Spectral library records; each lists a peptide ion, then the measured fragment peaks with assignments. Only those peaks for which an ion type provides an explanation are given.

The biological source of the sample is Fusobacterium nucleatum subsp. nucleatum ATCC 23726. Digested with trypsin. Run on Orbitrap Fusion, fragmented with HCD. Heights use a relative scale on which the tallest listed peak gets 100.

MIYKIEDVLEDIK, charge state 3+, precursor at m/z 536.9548
mz 136.076 abund 23 "Imm-Y"
mz 147.113 abund 34 "y1"
mz 187.108 abund 4 "int DV-CO"
mz 213.160 abund 4 "int VL"
mz 215.103 abund 4 "int DV"
mz 215.139 abund 5 "int IE-CO"
mz 217.137 abund 100 "a2"
mz 242.187 abund 7 "y2-H2O"
mz 243.134 abund 10 "int IE"
mz 245.077 abund 6 "int ED"
mz 245.132 abund 12 "b2"
mz 249.160 abund 10 "int IY-CO"
mz 260.198 abund 50 "y2"
mz 277.155 abund 5 "int IY"
mz 292.166 abund 27 "int YK"
mz 328.187 abund 4 "int DVL"
mz 344.146 abund 8 "int EDV"
mz 358.162 abund 34 "int IED"
mz 375.225 abund 16 "y3"
mz 405.251 abund 14 "int IYK"
mz 457.231 abund 17 "int IEDV"
mz 471.248 abund 4 "int LEDI"
mz 486.257 abund 12 "y4-H2O"
mz 504.267 abund 21 "y4"
mz 518.335 abund 6 "int IYKI"
mz 601.339 abund 7 "y10^2"
mz 617.352 abund 24 "y5"
mz 649.376 abund 4 "b5"
mz 682.871 abund 4 "y11^2"
mz 716.421 abund 12 "y6"
mz 831.448 abund 12 "y7"
mz 893.446 abund 7 "b7"
mz 942.478 abund 14 "y8-H2O"
mz 960.490 abund 25 "y8"
mz 1073.575 abund 32 "y9"
mz 1201.667 abund 4 "y10"
Probability correct: 99%

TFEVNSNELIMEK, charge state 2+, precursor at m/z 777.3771
mz 130.086 abund 5 "y1-NH3"
mz 147.113 abund 11 "y1"
mz 201.124 abund 10 "int EV-CO"
mz 202.082 abund 5 "int NS"
mz 221.129 abund 100 "a2"
mz 229.118 abund 2 "int EV"
mz 244.093 abund 6 "int NE"
mz 249.124 abund 43 "b2"
mz 258.145 abund 9 "y2-H2O"
mz 261.091 abund 3 "int ME"
mz 276.156 abund 8 "y2"
mz 277.119 abund 10 "int FE"
mz 331.125 abund 4 "int SNE"
mz 357.177 abund 6 "int NEL"
mz 360.156 abund 2 "b3-H2O"
mz 378.167 abund 21 "b3"
mz 407.196 abund 21 "y3"
mz 444.210 abund 5 "int SNEL"
mz 445.168 abund 7 "int NSNE"
mz 520.280 abund 13 "y4"
mz 530.258 abund 2 "y9-H2O^2"
mz 633.364 abund 8 "y5"
mz 762.407 abund 3 "y6"
mz 876.448 abund 4 "y7"
mz 963.480 abund 9 "y8"
mz 1060.500 abund 4 "y9-NH3"
mz 1077.523 abund 15 "y9"
mz 1176.584 abund 9 "y10"
mz 1288.613 abund 2 "y11-NH3"
mz 1305.634 abund 6 "y11"
Probability correct: 99%

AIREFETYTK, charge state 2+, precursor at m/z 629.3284
mz 120.081 abund 24 "Imm-F"
mz 129.102 abund 100 "y1-H2O"
mz 130.086 abund 33 "y1-NH3"
mz 136.076 abund 46 "Imm-Y"
mz 147.113 abund 51 "y1"
mz 157.134 abund 9 "a2"
mz 185.129 abund 5 "b2"
mz 230.150 abund 9 "y2-H2O"
mz 248.161 abund 28 "y2"
mz 341.230 abund 4 "b3"
mz 411.225 abund 5 "y3"
mz 617.342 abund 5 "b5"
mz 718.390 abund 7 "a6"
mz 746.385 abund 28 "b6"
mz 819.437 abund 10 "a7"
mz 829.422 abund 16 "b7-H2O"
mz 847.433 abund 30 "b7"
mz 982.501 abund 26 "a8"
mz 1010.496 abund 14 "b8"
mz 1083.548 abund 10 "a9"
mz 1111.544 abund 4 "b9"
Probability correct: 99%